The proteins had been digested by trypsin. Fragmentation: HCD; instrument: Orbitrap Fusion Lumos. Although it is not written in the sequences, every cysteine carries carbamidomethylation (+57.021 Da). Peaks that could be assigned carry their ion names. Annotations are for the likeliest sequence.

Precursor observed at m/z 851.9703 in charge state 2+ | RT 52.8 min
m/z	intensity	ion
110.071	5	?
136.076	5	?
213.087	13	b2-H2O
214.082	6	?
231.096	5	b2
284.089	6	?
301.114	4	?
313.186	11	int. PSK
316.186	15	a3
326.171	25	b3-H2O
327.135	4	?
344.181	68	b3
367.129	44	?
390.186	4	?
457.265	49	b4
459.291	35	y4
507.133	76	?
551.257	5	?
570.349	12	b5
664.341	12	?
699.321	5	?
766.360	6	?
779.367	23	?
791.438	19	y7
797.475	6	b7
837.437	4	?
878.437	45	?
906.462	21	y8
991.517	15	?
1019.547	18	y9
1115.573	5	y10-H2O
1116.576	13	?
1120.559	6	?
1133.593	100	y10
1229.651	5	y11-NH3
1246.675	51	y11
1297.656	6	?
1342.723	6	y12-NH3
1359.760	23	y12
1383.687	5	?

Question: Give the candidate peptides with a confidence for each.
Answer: (ac)-STILLNLDFGQPSKK - 99%

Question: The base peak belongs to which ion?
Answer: The peak at m/z 1133.593 is assigned to y10, which represents the last 10 residues (NLDFGQPSKK), charge 1+.

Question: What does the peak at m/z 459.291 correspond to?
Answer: The annotation at m/z 459.291 is y4, which stands for the last 4 residues (PSKK), charge 1+.